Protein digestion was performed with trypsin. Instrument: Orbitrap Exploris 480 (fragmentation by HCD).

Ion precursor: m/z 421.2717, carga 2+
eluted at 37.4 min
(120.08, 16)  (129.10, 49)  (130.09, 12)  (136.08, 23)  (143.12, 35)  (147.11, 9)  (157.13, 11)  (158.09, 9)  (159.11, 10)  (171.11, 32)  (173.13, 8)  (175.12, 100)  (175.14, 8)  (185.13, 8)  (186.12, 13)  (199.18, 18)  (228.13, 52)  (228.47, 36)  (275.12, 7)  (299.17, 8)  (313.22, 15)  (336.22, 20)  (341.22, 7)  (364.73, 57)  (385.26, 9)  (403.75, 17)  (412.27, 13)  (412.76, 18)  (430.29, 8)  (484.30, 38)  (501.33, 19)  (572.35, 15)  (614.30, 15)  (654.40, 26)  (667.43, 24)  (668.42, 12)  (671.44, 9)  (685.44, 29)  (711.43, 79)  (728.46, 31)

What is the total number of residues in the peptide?
Length: 8 residues.

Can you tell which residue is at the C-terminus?
Arginine, written R.

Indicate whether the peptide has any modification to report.
No reportable modification.

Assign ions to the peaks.
175.12 (y1) | 430.29 (y3) | 501.33 (y4) | 671.44 (y6) | 336.22 (y6++) | 728.46 (y7) | 364.73 (y7++) | 171.11 (b2) | 228.13 (b3) | 341.22 (b4) | 667.43 (b7) | 158.09 (y1-NH3) | 484.30 (y4-NH3) | 654.40 (y6-NH3) | 711.43 (y7-NH3) | 143.12 (a2) | 313.22 (a4) | 412.27 (precursor-H2O++) | 412.76 (precursor-NH3++) | 157.13 (LA-CO internal) | 185.13 (LA internal) | 299.17 (GGLA internal)

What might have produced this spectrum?
- LGGLAVRR	99%